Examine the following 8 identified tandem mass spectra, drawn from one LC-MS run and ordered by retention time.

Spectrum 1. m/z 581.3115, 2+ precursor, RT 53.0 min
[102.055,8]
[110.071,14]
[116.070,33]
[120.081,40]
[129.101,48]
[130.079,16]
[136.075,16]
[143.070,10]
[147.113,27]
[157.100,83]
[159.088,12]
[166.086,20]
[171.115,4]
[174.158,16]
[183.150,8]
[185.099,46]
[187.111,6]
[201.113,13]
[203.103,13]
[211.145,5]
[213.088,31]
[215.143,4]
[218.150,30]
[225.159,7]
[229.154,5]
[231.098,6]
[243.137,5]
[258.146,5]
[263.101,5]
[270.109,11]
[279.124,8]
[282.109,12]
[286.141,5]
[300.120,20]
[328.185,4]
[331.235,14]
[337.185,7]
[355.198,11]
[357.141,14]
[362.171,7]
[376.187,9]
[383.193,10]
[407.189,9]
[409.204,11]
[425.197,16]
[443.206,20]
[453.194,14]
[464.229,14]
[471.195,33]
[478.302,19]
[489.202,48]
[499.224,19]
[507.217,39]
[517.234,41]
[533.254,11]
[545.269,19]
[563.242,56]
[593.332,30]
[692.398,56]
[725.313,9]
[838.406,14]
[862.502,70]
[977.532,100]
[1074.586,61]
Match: SPDGLVDFLAK [very strong, 99%]
Calculated mass: 1160.6077 Da
Mass error: +0.6 ppm
Fragment matches:
[102.055,8] "unknown"
[110.071,14] "unknown"
[116.070,33] "unknown"
[120.081,40] "imm. F"
[129.101,48] "y1-H2O"
[130.079,16] "unknown"
[136.075,16] "unknown"
[143.070,10] "unknown"
[147.113,27] "y1"
[157.100,83] "unknown"
[159.088,12] "unknown"
[166.086,20] "unknown"
[171.115,4] "unknown"
[174.158,16] "unknown"
[183.150,8] "unknown"
[185.099,46] "unknown"
[187.111,6] "unknown"
[201.113,13] "unknown"
[203.103,13] "unknown"
[211.145,5] "unknown"
[213.088,31] "unknown"
[215.143,4] "unknown"
[218.150,30] "y2"
[225.159,7] "unknown"
[229.154,5] "unknown"
[231.098,6] "unknown"
[243.137,5] "unknown"
[258.146,5] "unknown"
[263.101,5] "unknown"
[270.109,11] "internal-PDG"
[279.124,8] "unknown"
[282.109,12] "b3-H2O"
[286.141,5] "internal-DGL"
[300.120,20] "b3"
[328.185,4] "internal-LVD"
[331.235,14] "y3"
[337.185,7] "unknown"
[355.198,11] "unknown"
[357.141,14] "b4"
[362.171,7] "internal-VDF"
[376.187,9] "internal-DFL"
[383.193,10] "internal-PDGL"
[407.189,9] "unknown"
[409.204,11] "unknown"
[425.197,16] "unknown"
[443.206,20] "unknown"
[453.194,14] "unknown"
[464.229,14] "unknown"
[471.195,33] "unknown"
[478.302,19] "y4"
[489.202,48] "unknown"
[499.224,19] "unknown"
[507.217,39] "unknown"
[517.234,41] "unknown"
[533.254,11] "unknown"
[545.269,19] "unknown"
[563.242,56] "unknown"
[593.332,30] "y5"
[692.398,56] "y6"
[725.313,9] "unknown"
[838.406,14] "unknown"
[862.502,70] "y8"
[977.532,100] "y9"
[1074.586,61] "y10"

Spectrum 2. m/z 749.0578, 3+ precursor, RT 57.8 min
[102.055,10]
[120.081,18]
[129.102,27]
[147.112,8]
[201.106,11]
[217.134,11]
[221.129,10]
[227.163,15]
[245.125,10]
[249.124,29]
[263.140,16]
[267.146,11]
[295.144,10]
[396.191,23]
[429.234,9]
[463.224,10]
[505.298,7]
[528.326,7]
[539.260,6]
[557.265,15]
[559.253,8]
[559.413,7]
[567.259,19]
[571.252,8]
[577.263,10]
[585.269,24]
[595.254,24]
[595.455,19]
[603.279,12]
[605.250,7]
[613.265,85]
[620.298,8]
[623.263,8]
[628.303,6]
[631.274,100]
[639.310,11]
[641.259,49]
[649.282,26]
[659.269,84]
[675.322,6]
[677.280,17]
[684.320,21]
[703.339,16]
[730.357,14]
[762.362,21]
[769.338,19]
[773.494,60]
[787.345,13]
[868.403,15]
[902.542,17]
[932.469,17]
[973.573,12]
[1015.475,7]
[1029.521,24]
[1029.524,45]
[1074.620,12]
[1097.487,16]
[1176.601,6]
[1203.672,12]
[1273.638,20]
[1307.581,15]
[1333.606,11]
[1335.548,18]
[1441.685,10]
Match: GVPATATDETVETAEPFLAVVK [strong, 90%]
Calculated mass: 2244.1525 Da
Mass error: -0.4 ppm
Fragment matches:
[102.055,10] "imm. E"
[120.081,18] "imm. F"
[129.102,27] "a2"
[147.112,8] "y1"
[201.106,11] "unknown"
[217.134,11] "unknown"
[221.129,10] "unknown"
[227.163,15] "unknown"
[245.125,10] "unknown"
[249.124,29] "unknown"
[263.140,16] "unknown"
[267.146,11] "unknown"
[295.144,10] "unknown"
[396.191,23] "unknown"
[429.234,9] "unknown"
[463.224,10] "unknown"
[505.298,7] "unknown"
[528.326,7] "unknown"
[539.260,6] "unknown"
[557.265,15] "unknown"
[559.253,8] "unknown"
[559.413,7] "unknown"
[567.259,19] "unknown"
[571.252,8] "unknown"
[577.263,10] "unknown"
[585.269,24] "unknown"
[595.254,24] "unknown"
[595.455,19] "unknown"
[603.279,12] "unknown"
[605.250,7] "unknown"
[613.265,85] "unknown"
[620.298,8] "unknown"
[623.263,8] "unknown"
[628.303,6] "unknown"
[631.274,100] "unknown"
[639.310,11] "unknown"
[641.259,49] "unknown"
[649.282,26] "unknown"
[659.269,84] "unknown"
[675.322,6] "unknown"
[677.280,17] "unknown"
[684.320,21] "unknown"
[703.339,16] "unknown"
[730.357,14] "unknown"
[762.362,21] "unknown"
[769.338,19] "unknown"
[773.494,60] "y7"
[787.345,13] "unknown"
[868.403,15] "unknown"
[902.542,17] "y8"
[932.469,17] "unknown"
[973.573,12] "y9"
[1015.475,7] "unknown"
[1029.521,24] "unknown"
[1029.524,45] "unknown"
[1074.620,12] "y10"
[1097.487,16] "unknown"
[1176.601,6] "unknown"
[1203.672,12] "y11"
[1273.638,20] "unknown"
[1307.581,15] "unknown"
[1333.606,11] "unknown"
[1335.548,18] "unknown"
[1441.685,10] "unknown"

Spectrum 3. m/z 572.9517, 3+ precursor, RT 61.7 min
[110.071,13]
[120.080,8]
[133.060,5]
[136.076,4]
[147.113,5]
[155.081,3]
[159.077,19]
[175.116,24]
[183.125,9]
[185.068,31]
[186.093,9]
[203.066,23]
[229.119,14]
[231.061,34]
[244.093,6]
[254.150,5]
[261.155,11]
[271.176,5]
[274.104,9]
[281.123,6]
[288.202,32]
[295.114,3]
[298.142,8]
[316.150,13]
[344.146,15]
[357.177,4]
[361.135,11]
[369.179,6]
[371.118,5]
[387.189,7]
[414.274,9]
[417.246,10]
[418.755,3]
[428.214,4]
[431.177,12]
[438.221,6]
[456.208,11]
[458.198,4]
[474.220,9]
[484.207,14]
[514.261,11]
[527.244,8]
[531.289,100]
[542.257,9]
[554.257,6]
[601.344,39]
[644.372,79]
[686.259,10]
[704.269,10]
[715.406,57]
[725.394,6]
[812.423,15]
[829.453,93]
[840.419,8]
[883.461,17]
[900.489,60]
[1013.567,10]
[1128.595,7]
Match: DDLSASDLANAINEIR [very strong, 99%]
Calculated mass: 1715.8326 Da
Mass error: +0.4 ppm
Fragment matches:
[110.071,13] "unknown"
[120.080,8] "unknown"
[133.060,5] "unknown"
[136.076,4] "unknown"
[147.113,5] "unknown"
[155.081,3] "unknown"
[159.077,19] "internal-SA"
[175.116,24] "y1"
[183.125,9] "unknown"
[185.068,31] "unknown"
[186.093,9] "unknown"
[203.066,23] "a2"
[229.119,14] "internal-DL"
[231.061,34] "b2"
[244.093,6] "internal-NE"
[254.150,5] "unknown"
[261.155,11] "unknown"
[271.176,5] "y2-NH3"
[274.104,9] "internal-ASD"
[281.123,6] "unknown"
[288.202,32] "y2"
[295.114,3] "unknown"
[298.142,8] "unknown"
[316.150,13] "a3"
[344.146,15] "b3"
[357.177,4] "internal-INE"
[361.135,11] "internal-SASD"
[369.179,6] "unknown"
[371.118,5] "unknown"
[387.189,7] "internal-DLSA"
[414.274,9] "unknown"
[417.246,10] "y3"
[418.755,3] "unknown"
[428.214,4] "internal-AINE"
[431.177,12] "b4"
[438.221,6] "unknown"
[456.208,11] "unknown"
[458.198,4] "unknown"
[474.220,9] "unknown"
[484.207,14] "b5-H2O"
[514.261,11] "y4-NH3"
[527.244,8] "unknown"
[531.289,100] "y4"
[542.257,9] "unknown"
[554.257,6] "unknown"
[601.344,39] "unknown"
[644.372,79] "y5"
[686.259,10] "b7-H2O"
[704.269,10] "b7"
[715.406,57] "y6"
[725.394,6] "unknown"
[812.423,15] "y7-NH3"
[829.453,93] "y7"
[840.419,8] "unknown"
[883.461,17] "y8-NH3"
[900.489,60] "y8"
[1013.567,10] "y9"
[1128.595,7] "y10"

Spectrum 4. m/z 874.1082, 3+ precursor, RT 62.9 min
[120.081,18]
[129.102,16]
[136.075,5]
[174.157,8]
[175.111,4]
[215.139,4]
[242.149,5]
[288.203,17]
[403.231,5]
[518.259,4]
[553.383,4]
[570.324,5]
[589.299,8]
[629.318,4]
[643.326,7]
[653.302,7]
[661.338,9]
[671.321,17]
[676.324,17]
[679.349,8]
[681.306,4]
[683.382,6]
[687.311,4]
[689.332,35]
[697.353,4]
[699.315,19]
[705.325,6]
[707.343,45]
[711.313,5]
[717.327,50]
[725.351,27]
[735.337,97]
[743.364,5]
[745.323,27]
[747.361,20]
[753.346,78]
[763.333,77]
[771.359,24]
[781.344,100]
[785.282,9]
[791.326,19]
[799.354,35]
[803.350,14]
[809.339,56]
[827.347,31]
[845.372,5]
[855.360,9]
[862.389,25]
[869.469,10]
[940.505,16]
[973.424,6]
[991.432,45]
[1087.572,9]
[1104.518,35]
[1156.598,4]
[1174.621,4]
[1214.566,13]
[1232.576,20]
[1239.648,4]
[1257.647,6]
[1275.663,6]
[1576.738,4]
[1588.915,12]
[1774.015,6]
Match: AKVEAALADAFSTLQIEDASADDLR [very strong, 99%]
Calculated mass: 2619.3028 Da
Mass error: -0.0 ppm
Fragment matches:
[120.081,18] "imm. F"
[129.102,16] "unknown"
[136.075,5] "unknown"
[174.157,8] "unknown"
[175.111,4] "unknown"
[215.139,4] "unknown"
[242.149,5] "unknown"
[288.203,17] "y2"
[403.231,5] "y3"
[518.259,4] "y4"
[553.383,4] "unknown"
[570.324,5] "b6"
[589.299,8] "y5"
[629.318,4] "b13-H2O++"
[643.326,7] "unknown"
[653.302,7] "unknown"
[661.338,9] "unknown"
[671.321,17] "unknown"
[676.324,17] "y6"
[679.349,8] "unknown"
[681.306,4] "unknown"
[683.382,6] "unknown"
[687.311,4] "unknown"
[689.332,35] "unknown"
[697.353,4] "unknown"
[699.315,19] "unknown"
[705.325,6] "unknown"
[707.343,45] "unknown"
[711.313,5] "unknown"
[717.327,50] "unknown"
[725.351,27] "unknown"
[735.337,97] "unknown"
[743.364,5] "unknown"
[745.323,27] "unknown"
[747.361,20] "y7"
[753.346,78] "unknown"
[763.333,77] "unknown"
[771.359,24] "unknown"
[781.344,100] "unknown"
[785.282,9] "unknown"
[791.326,19] "unknown"
[799.354,35] "unknown"
[803.350,14] "unknown"
[809.339,56] "unknown"
[827.347,31] "unknown"
[845.372,5] "y8-NH3"
[855.360,9] "unknown"
[862.389,25] "y8"
[869.469,10] "b9"
[940.505,16] "b10"
[973.424,6] "y9-H2O"
[991.432,45] "y9"
[1087.572,9] "b11"
[1104.518,35] "y10"
[1156.598,4] "b12-H2O"
[1174.621,4] "b12"
[1214.566,13] "y11-H2O"
[1232.576,20] "y11"
[1239.648,4] "unknown"
[1257.647,6] "b13-H2O"
[1275.663,6] "b13"
[1576.738,4] "unknown"
[1588.915,12] "unknown"
[1774.015,6] "unknown"

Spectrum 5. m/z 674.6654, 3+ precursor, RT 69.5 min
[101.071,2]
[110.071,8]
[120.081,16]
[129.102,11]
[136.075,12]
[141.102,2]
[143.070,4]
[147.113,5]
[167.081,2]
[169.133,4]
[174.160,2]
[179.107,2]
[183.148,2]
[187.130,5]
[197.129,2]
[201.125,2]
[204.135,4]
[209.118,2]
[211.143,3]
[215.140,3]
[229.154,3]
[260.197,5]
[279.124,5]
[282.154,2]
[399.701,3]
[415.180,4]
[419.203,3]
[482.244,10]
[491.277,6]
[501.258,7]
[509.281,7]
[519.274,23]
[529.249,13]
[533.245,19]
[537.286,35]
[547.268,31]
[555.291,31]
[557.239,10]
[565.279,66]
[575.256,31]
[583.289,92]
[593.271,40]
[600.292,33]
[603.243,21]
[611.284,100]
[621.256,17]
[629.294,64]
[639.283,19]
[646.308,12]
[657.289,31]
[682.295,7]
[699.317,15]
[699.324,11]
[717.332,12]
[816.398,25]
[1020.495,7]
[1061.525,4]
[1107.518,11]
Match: RFDNPSVVSDFYLMFGK [strong, 90%]
Calculated mass: 2020.9717 Da
Mass error: +1.3 ppm
Fragment matches:
[101.071,2] "unknown"
[110.071,8] "unknown"
[120.081,16] "imm. F"
[129.102,11] "y1-H2O"
[136.075,12] "imm. Y"
[141.102,2] "unknown"
[143.070,4] "unknown"
[147.113,5] "y1"
[167.081,2] "unknown"
[169.133,4] "unknown"
[174.160,2] "unknown"
[179.107,2] "unknown"
[183.148,2] "unknown"
[187.130,5] "unknown"
[197.129,2] "unknown"
[201.125,2] "unknown"
[204.135,4] "y2"
[209.118,2] "unknown"
[211.143,3] "unknown"
[215.140,3] "unknown"
[229.154,3] "unknown"
[260.197,5] "unknown"
[279.124,5] "unknown"
[282.154,2] "unknown"
[399.701,3] "b7-H2O++"
[415.180,4] "unknown"
[419.203,3] "b3"
[482.244,10] "y4"
[491.277,6] "unknown"
[501.258,7] "unknown"
[509.281,7] "unknown"
[519.274,23] "unknown"
[529.249,13] "unknown"
[533.245,19] "b4"
[537.286,35] "unknown"
[547.268,31] "unknown"
[555.291,31] "unknown"
[557.239,10] "unknown"
[565.279,66] "unknown"
[575.256,31] "unknown"
[583.289,92] "unknown"
[593.271,40] "unknown"
[600.292,33] "unknown"
[603.243,21] "unknown"
[611.284,100] "unknown"
[621.256,17] "unknown"
[629.294,64] "unknown"
[639.283,19] "unknown"
[646.308,12] "unknown"
[657.289,31] "unknown"
[682.295,7] "unknown"
[699.317,15] "unknown"
[699.324,11] "b6-H2O"
[717.332,12] "b6"
[816.398,25] "b7"
[1020.495,7] "y8"
[1061.525,4] "unknown"
[1107.518,11] "y9"

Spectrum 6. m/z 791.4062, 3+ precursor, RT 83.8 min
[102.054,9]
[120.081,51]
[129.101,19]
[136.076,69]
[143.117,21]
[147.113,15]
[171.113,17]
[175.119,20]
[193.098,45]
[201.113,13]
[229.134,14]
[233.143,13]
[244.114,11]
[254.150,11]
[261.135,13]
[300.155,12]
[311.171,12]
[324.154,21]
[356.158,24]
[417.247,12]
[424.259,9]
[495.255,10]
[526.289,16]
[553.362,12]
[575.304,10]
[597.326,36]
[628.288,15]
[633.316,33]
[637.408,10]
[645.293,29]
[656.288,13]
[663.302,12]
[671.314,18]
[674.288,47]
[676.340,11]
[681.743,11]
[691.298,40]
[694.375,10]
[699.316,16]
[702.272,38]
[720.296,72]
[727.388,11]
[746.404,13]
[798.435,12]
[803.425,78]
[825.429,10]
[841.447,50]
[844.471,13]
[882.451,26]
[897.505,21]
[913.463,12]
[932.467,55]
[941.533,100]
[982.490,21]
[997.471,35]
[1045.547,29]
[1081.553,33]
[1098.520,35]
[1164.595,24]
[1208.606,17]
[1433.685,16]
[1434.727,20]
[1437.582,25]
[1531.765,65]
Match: SPVLEAPFPPEYLEGLTDELR [very strong, 99%]
Calculated mass: 2371.1947 Da
Mass error: +0.9 ppm
Fragment matches:
[102.054,9] "imm. E"
[120.081,51] "imm. F"
[129.101,19] "unknown"
[136.076,69] "imm. Y"
[143.117,21] "unknown"
[147.113,15] "unknown"
[171.113,17] "unknown"
[175.119,20] "y1"
[193.098,45] "unknown"
[201.113,13] "unknown"
[229.134,14] "unknown"
[233.143,13] "unknown"
[244.114,11] "unknown"
[254.150,11] "unknown"
[261.135,13] "unknown"
[300.155,12] "internal-LEG"
[311.171,12] "unknown"
[324.154,21] "internal-PPE"
[356.158,24] "unknown"
[417.247,12] "y3"
[424.259,9] "unknown"
[495.255,10] "unknown"
[526.289,16] "b5"
[553.362,12] "unknown"
[575.304,10] "unknown"
[597.326,36] "b6"
[628.288,15] "unknown"
[633.316,33] "y5"
[637.408,10] "unknown"
[645.293,29] "unknown"
[656.288,13] "unknown"
[663.302,12] "unknown"
[671.314,18] "unknown"
[674.288,47] "unknown"
[676.340,11] "unknown"
[681.743,11] "unknown"
[691.298,40] "unknown"
[694.375,10] "b7"
[699.316,16] "unknown"
[702.272,38] "unknown"
[720.296,72] "unknown"
[727.388,11] "unknown"
[746.404,13] "y6"
[798.435,12] "unknown"
[803.425,78] "y7"
[825.429,10] "unknown"
[841.447,50] "b8"
[844.471,13] "unknown"
[882.451,26] "unknown"
[897.505,21] "unknown"
[913.463,12] "unknown"
[932.467,55] "y8"
[941.533,100] "unknown"
[982.490,21] "unknown"
[997.471,35] "unknown"
[1045.547,29] "y9"
[1081.553,33] "unknown"
[1098.520,35] "unknown"
[1164.595,24] "b11"
[1208.606,17] "y10"
[1433.685,16] "unknown"
[1434.727,20] "y12"
[1437.582,25] "unknown"
[1531.765,65] "y13"

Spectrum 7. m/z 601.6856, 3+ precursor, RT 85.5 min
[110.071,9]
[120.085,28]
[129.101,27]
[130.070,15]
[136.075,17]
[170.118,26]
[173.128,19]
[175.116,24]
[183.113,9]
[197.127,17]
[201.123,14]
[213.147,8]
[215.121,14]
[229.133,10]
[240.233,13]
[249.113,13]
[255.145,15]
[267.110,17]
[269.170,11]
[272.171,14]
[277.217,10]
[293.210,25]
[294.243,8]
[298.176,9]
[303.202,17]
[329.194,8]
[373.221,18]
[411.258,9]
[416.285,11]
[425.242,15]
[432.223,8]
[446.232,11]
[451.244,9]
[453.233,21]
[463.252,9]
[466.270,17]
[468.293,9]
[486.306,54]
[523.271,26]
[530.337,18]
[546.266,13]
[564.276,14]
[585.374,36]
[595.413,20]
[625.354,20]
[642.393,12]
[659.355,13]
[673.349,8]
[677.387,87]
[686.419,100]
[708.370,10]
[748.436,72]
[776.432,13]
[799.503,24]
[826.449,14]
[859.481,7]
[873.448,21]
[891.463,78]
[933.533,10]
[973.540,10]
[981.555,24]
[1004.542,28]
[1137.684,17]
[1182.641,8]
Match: EHPSLLVDLLTVLTPR [very strong, 99%]
Calculated mass: 1802.0302 Da
Mass error: +2.7 ppm
Fragment matches:
[110.071,9] "imm. H"
[120.085,28] "unknown"
[129.101,27] "unknown"
[130.070,15] "unknown"
[136.075,17] "unknown"
[170.118,26] "unknown"
[173.128,19] "unknown"
[175.116,24] "y1"
[183.113,9] "unknown"
[197.127,17] "unknown"
[201.123,14] "unknown"
[213.147,8] "unknown"
[215.121,14] "unknown"
[229.133,10] "unknown"
[240.233,13] "unknown"
[249.113,13] "unknown"
[255.145,15] "y2-NH3"
[267.110,17] "b2"
[269.170,11] "unknown"
[272.171,14] "y2"
[277.217,10] "unknown"
[293.210,25] "unknown"
[294.243,8] "unknown"
[298.176,9] "internal-PSL"
[303.202,17] "unknown"
[329.194,8] "unknown"
[373.221,18] "y3"
[411.258,9] "internal-PSLL"
[416.285,11] "unknown"
[425.242,15] "unknown"
[432.223,8] "unknown"
[446.232,11] "b8++"
[451.244,9] "unknown"
[453.233,21] "unknown"
[463.252,9] "unknown"
[466.270,17] "unknown"
[468.293,9] "y4-H2O"
[486.306,54] "y4"
[523.271,26] "unknown"
[530.337,18] "unknown"
[546.266,13] "b5-H2O"
[564.276,14] "b5"
[585.374,36] "y5"
[595.413,20] "unknown"
[625.354,20] "internal-PSLLVD"
[642.393,12] "unknown"
[659.355,13] "b6-H2O"
[673.349,8] "unknown"
[677.387,87] "unknown"
[686.419,100] "y6"
[708.370,10] "unknown"
[748.436,72] "a7"
[776.432,13] "b7"
[799.503,24] "y7"
[826.449,14] "unknown"
[859.481,7] "unknown"
[873.448,21] "b8-H2O"
[891.463,78] "b8"
[933.533,10] "unknown"
[973.540,10] "unknown"
[981.555,24] "unknown"
[1004.542,28] "b9"
[1137.684,17] "unknown"
[1182.641,8] "unknown"

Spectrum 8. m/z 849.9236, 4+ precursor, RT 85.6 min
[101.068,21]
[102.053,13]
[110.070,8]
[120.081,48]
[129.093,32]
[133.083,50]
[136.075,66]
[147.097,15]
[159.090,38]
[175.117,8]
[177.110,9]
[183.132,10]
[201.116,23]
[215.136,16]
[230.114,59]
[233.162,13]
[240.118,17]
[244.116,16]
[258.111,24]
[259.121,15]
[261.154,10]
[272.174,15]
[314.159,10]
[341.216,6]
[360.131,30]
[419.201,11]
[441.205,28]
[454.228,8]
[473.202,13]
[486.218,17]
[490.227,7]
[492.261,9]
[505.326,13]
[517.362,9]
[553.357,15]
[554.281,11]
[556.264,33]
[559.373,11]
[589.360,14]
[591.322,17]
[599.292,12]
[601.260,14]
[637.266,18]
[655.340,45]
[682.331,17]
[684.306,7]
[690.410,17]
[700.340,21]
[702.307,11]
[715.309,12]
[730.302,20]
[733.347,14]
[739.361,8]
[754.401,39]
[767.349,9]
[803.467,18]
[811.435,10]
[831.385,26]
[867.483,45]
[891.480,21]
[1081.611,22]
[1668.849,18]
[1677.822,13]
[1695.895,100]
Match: VEQELTPDM[Oxidation]LQEWLDELTETLLVVHM[Oxidation]PR [strong, 90%]
Calculated mass: 3395.6629 Da
Mass error: +0.7 ppm
Fragment matches:
[101.068,21] "unknown"
[102.053,13] "imm. E"
[110.070,8] "imm. H"
[120.081,48] "unknown"
[129.093,32] "unknown"
[133.083,50] "unknown"
[136.075,66] "unknown"
[147.097,15] "unknown"
[159.090,38] "imm. W"
[175.117,8] "y1"
[177.110,9] "unknown"
[183.132,10] "unknown"
[201.116,23] "unknown"
[215.136,16] "unknown"
[230.114,59] "unknown"
[233.162,13] "unknown"
[240.118,17] "unknown"
[244.116,16] "unknown"
[258.111,24] "unknown"
[259.121,15] "unknown"
[261.154,10] "unknown"
[272.174,15] "y2"
[314.159,10] "unknown"
[341.216,6] "unknown"
[360.131,30] "unknown"
[419.201,11] "y3"
[441.205,28] "unknown"
[454.228,8] "unknown"
[473.202,13] "internal-PDM[Oxidation]L"
[486.218,17] "b4"
[490.227,7] "unknown"
[492.261,9] "unknown"
[505.326,13] "unknown"
[517.362,9] "unknown"
[553.357,15] "unknown"
[554.281,11] "unknown"
[556.264,33] "y4"
[559.373,11] "unknown"
[589.360,14] "unknown"
[591.322,17] "unknown"
[599.292,12] "b5"
[601.260,14] "internal-PDM[Oxidation]LQ"
[637.266,18] "unknown"
[655.340,45] "y5"
[682.331,17] "b6-H2O"
[684.306,7] "unknown"
[690.410,17] "unknown"
[700.340,21] "b6"
[702.307,11] "unknown"
[715.309,12] "unknown"
[730.302,20] "internal-PDM[Oxidation]LQE"
[733.347,14] "unknown"
[739.361,8] "unknown"
[754.401,39] "y6"
[767.349,9] "unknown"
[803.467,18] "unknown"
[811.435,10] "unknown"
[831.385,26] "unknown"
[867.483,45] "y7"
[891.480,21] "y15++"
[1081.611,22] "y9"
[1668.849,18] "y14"
[1677.822,13] "unknown"
[1695.895,100] "unknown"

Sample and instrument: enzyme=trypsin.